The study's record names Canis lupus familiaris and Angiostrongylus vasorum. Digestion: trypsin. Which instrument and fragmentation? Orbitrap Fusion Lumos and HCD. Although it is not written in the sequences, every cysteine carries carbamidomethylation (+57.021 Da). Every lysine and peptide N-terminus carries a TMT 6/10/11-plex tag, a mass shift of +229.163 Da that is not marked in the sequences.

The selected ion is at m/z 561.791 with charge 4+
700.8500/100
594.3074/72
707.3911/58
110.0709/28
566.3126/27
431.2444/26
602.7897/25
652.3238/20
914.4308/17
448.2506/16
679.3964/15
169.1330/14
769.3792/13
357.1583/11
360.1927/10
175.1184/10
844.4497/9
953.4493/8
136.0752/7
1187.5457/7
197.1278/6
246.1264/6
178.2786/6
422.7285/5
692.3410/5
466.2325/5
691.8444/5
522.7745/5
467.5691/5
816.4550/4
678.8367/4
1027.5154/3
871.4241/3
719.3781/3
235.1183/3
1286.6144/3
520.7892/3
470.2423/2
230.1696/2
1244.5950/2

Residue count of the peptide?
The peptide is 17 residues long.

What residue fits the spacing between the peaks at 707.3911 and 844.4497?
The gap equals 137.0586 and corresponds to histidine (H), which has a residue mass of 137.0589.

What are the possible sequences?
SNYIHPVCLPDRDTATR
Reliability: firm, 99%

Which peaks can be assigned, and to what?
y12^2+ (700.8500), b3 (594.3074), b4 (707.3911), Imm-H (110.0709), a3 (566.3126), b2 (431.2444), y10^2+ (602.7897), y11^2+ (652.3238), y8-NH3 (914.4308), y4 (448.2506), a4 (679.3964), int(PV-CO) (169.1330), y13^2+ (769.3792), int(PVC) (357.1583), y6^2+ (360.1927), y1 (175.1184), b5 (844.4497), Imm-Y (136.0752), y10-NH3 (1187.5457), int(PV) (197.1278), b5^2+ (422.7285), y12-NH3^2+ (692.3410), y8^2+ (466.2325), y12-H2O^2+ (691.8444), y9^2+ (522.7745), y12^3+ (467.5691), a5 (816.4550), y9-NH3 (1027.5154), y6 (719.3781), int(HP) (235.1183), y11-NH3 (1286.6144), b7^2+ (520.7892), int(PVCL) (470.2423), cleaved tag (230.1696)

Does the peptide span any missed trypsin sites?
The enzyme failed to cut after R12, giving a count of 1.

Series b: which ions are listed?
b2, b3, b4, b5 and b7.